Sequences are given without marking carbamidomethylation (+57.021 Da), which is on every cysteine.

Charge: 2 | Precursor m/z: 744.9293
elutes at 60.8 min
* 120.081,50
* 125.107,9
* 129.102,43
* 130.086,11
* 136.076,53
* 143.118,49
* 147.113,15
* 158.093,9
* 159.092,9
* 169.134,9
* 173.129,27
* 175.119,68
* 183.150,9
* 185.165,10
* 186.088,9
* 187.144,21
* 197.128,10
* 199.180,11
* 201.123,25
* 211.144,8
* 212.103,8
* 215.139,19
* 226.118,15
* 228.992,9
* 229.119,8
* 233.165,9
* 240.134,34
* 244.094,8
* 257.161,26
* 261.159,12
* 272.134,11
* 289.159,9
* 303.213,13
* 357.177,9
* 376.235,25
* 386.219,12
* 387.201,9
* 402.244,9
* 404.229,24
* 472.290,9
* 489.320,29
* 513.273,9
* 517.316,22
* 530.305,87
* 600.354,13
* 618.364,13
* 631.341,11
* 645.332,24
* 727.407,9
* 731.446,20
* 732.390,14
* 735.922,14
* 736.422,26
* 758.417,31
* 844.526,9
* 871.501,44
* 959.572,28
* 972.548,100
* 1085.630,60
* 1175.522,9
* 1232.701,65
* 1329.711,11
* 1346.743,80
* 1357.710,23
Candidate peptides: {"K[Methyl]NFLTLLDQLNR": "90%"}
Modified residues: methylation on K1
Formula: C67H113N19O19
Calculated mass: 1487.8460 Da
Residues whose order the peaks leave open: none
Labelled peaks: 972.548 y8 | 530.305 y4 | 1346.743 y11 | 175.119 y1 | 1232.701 y10 | 1085.630 y9 | 120.081 imm. F | 871.501 y7 | 240.134 b2-NH3 | 758.417 y6 | 489.320 a4 | 736.422 p-NH3^2+ | 257.161 b2 | 376.235 a3 | 201.123 internal-LD-CO | 645.332 y5 | 404.229 b3 | 517.316 b4 | 187.144 internal-LT-CO | 731.446 b6 | 215.139 internal-LT | 735.922 p-H2O^2+ | 600.354 b5-H2O | 618.364 b5 | 261.159 internal-FL | 386.219 b3-H2O | 272.134 y2-NH3 | 1329.711 y11-NH3 | 197.128 internal-LT-H2O | 289.159 y2 | 233.165 internal-FL-CO | 158.093 y1-NH3 | 844.526 b7 | 387.201 b3-NH3 | 513.273 y4-NH3 | 402.244 y3 | 357.177 internal-LDQ | 229.119 internal-LD | 244.094 internal-DQ

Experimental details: Recorded for this sample: organism: Metallosphaera javensis; material: whole cells; treatment: none (host monoculture). Digestion: trypsin. Instrument and fragmentation method: Orbitrap Exploris 480, HCD.